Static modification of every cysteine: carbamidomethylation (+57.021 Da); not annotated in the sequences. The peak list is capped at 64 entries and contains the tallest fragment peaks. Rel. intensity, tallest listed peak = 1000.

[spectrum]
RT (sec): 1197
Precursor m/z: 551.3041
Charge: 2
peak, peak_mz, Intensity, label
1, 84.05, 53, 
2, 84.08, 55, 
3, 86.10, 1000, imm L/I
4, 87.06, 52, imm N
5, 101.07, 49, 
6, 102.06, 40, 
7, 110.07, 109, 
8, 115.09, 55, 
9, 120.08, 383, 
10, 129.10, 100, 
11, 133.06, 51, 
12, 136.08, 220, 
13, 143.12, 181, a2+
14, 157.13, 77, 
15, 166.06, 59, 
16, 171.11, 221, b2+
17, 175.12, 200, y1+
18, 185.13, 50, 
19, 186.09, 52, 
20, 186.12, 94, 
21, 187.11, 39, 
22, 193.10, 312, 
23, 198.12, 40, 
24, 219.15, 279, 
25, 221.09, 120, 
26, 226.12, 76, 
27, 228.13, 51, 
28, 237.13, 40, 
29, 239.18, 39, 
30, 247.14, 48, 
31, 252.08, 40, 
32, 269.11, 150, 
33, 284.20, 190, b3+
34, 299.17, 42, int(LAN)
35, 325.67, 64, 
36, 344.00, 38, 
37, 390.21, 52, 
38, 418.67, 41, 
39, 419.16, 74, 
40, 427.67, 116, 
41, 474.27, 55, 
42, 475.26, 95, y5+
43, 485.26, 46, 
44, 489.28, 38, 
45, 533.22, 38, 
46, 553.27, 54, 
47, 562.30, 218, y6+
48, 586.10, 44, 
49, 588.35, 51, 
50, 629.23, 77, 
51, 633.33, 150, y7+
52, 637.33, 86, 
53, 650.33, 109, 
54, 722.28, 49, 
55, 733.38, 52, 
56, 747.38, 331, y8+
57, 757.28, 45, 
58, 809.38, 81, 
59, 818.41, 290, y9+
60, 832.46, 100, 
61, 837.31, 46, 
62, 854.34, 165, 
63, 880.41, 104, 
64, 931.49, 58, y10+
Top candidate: GLLANASSAAAR, 0.99
Mods: none | Molecular formula: C45H80N16O16 | Calculated monoisotopic mass: 1100.5938 Da | Precursor error: -0.2 ppm | Matched intensity: 41% | Bonds covered: 7 of 11

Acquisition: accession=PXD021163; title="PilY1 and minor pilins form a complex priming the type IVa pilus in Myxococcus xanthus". Sample source (organism): Myxococcus xanthus DK 1622. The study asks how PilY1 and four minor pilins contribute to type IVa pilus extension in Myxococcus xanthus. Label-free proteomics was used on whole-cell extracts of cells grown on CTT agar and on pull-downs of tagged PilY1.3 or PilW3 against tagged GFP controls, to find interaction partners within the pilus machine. Sample details: strain: DK1622 derivative. The digest was prepared with trypsin. Instrument for these spectra: Q Exactive.